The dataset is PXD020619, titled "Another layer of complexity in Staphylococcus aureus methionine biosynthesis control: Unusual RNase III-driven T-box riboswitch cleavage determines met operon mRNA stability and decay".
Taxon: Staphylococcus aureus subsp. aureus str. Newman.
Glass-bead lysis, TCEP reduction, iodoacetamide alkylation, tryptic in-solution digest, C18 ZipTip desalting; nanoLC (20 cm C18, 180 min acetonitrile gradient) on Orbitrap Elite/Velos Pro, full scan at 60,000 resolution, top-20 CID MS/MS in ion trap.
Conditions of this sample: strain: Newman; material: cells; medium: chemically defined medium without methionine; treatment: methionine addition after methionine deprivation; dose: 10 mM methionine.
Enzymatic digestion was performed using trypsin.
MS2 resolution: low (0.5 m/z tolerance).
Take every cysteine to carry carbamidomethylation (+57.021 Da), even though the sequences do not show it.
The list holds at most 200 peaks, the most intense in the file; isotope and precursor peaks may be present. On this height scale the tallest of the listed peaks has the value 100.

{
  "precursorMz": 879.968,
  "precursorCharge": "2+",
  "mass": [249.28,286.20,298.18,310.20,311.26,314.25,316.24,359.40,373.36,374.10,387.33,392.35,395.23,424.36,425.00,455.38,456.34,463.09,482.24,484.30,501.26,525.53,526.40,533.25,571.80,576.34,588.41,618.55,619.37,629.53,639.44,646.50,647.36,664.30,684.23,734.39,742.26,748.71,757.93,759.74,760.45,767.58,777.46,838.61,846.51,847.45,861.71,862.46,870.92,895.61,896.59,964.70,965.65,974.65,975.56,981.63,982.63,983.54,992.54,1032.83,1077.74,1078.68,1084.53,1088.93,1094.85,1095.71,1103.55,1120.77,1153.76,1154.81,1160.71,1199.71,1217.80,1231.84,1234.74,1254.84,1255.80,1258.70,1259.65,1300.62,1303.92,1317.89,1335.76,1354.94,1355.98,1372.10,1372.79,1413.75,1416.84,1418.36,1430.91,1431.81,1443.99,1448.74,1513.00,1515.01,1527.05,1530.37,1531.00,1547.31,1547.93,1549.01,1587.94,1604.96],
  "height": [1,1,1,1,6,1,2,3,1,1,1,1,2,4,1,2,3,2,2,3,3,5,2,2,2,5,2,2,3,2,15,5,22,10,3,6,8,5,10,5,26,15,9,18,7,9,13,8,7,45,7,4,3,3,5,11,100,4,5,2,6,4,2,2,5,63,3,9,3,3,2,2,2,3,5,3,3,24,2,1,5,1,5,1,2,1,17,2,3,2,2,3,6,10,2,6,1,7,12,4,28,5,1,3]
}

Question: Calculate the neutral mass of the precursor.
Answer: By the relation M = (m/z − 1.00728) × 2, M is 1757.921 Da.

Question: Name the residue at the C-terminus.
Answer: The residue is lysine (K).

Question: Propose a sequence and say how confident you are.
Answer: MLAANYLSGAQNTLVGK[Label:13C(6)15N(2)]
Confidence: 99%

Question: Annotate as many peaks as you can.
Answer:
ion	m/z
y3+	311.26
y4+	424.36
y5+	525.53
y6+	639.44
y7+	767.58
y8+	838.61
y9+	895.61
y10+	982.63
y11+	1095.71
y12+	1258.70
y13+	1372.79
y14+	1443.99
y15+	1515.01
y15++	757.93
b3+	316.24
b4+	387.33
b5+	501.26
b6+	664.30
b7+	777.46
b10+	992.54
b11+	1120.77
b12+	1234.74
b13+	1335.76
b14+	1448.74
b15+	1547.93
b16+	1604.96
y11-H2O+	1077.74
b5-NH3+	484.30
b6-H2O+	646.50
b6-NH3+	647.36
b7-NH3+	760.45
b8-H2O+	846.51
b8-NH3+	847.45
b10-H2O+	974.65
b10-NH3+	975.56
b11-NH3+	1103.55
b14-H2O+	1430.91
b14-NH3+	1431.81
a4+	359.40
y5+ 13C	526.40
y9+ 13C	896.59
y10+ 13C	983.54
y12+ 13C	1259.65
b15+ 13C	1549.01